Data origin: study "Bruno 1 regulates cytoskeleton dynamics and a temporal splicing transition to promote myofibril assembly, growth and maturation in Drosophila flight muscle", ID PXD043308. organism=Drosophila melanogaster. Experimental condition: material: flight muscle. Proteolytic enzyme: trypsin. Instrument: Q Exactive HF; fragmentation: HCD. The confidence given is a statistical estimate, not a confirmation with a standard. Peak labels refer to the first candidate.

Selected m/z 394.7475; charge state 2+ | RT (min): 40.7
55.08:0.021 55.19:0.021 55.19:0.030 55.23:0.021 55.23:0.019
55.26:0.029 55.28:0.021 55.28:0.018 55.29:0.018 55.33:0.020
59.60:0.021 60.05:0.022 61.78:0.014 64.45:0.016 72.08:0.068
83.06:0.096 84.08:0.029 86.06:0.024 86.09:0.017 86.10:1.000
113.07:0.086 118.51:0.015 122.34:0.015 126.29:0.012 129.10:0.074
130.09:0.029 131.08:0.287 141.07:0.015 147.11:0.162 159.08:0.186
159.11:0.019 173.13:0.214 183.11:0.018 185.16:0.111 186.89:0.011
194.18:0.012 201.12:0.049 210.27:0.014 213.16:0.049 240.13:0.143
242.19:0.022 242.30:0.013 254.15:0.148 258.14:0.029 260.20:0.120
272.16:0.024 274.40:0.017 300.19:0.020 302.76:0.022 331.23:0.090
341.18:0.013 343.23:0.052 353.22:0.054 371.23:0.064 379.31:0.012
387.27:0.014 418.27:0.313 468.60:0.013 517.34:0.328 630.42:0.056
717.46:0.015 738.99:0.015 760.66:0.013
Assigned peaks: {"147.11": "y1", "260.20": "y2", "331.23": "y3", "418.27": "y4", "517.34": "y5", "630.42": "y6", "159.08": "b2", "272.16": "b3", "371.23": "b4", "129.10": "y1-18", "130.09": "y1-17", "242.19": "y2-18", "201.12": "y4-17^2", "141.07": "b2-18", "254.15": "b3-18", "353.22": "b4-18", "131.08": "a2", "343.23": "a4", "185.16": "IV-28 internal", "213.16": "IV internal", "240.13": "VSA-18 internal", "258.14": "VSA internal", "300.19": "SIV internal", "60.05": "imm. S", "72.08": "imm. V", "84.08": "imm. K-17", "86.10": "imm. L/I"}
What it could be:
1) ASIVSALK | 99%
Mods: none
Theoretical neutral mass: 787.4804 Da
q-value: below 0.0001
Protein: PDZ and LIM domain protein Zasp (Zasp52, A1ZA47)
Protein positions: 1133-1140
Species: Drosophila melanogaster
Measured neutral mass: 787.480 Da
Residues whose order the peaks leave open: A1-S2